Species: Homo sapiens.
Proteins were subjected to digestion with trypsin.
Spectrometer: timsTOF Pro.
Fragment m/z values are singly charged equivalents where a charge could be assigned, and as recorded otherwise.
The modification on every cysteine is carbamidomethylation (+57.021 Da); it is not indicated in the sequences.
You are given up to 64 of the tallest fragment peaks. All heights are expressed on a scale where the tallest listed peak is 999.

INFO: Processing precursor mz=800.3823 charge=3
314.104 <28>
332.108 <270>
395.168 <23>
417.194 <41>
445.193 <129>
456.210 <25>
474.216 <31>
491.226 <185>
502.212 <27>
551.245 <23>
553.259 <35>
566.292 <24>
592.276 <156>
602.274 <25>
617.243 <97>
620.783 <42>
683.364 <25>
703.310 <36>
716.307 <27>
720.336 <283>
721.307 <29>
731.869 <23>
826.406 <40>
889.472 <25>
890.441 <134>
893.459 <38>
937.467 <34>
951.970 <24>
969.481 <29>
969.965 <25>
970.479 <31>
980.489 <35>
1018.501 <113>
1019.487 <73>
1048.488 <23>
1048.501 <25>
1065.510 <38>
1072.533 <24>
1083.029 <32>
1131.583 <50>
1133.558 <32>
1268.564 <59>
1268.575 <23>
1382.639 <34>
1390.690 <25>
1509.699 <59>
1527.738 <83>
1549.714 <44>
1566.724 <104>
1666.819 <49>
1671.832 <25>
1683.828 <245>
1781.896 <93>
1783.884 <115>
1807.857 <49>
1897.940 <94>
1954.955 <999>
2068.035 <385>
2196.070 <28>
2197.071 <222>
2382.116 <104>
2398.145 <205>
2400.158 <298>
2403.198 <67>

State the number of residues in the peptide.
Number of residues: 22.

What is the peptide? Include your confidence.
#1 SN[Deamidated]ELGDVGVHCVLQGLQTPSCK [95%]

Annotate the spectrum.
b3-18 = 314.104 | b3 = 332.108 | b4 = 445.193 | a5 = 474.216 | y4 = 491.226 | b5 = 502.212 | y10^2 = 566.292 | y5 = 592.276 | b6 = 617.243 | y6-17 = 703.310 | b7 = 716.307 | y6 = 720.336 | y8 = 890.441 | y18-17^2 = 969.481 | y9 = 1018.501 | y10 = 1131.583 | b12 = 1268.564 | y12 = 1390.690 | b14 = 1509.699 | y13 = 1527.738 | b15-17 = 1549.714 | b15 = 1566.724 | y15-17 = 1666.819 | y15 = 1683.828 | b17 = 1807.857 | y17 = 1897.940 | y18 = 1954.955 | y19 = 2068.035 | y20 = 2197.071

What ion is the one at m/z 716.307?
m/z 716.307: b7, the first 7 residues (SNELGDV), charge 1+.

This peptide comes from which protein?
Ribonuclease inhibitor (RNH1, P13489), residues 65 to 86.

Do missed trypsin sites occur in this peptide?
No, none.

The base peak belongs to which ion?
The identity of the m/z 1954.955 peak is y18: the last 18 residues (GDVGVHCVLQGLQTPSCK), charge 1+.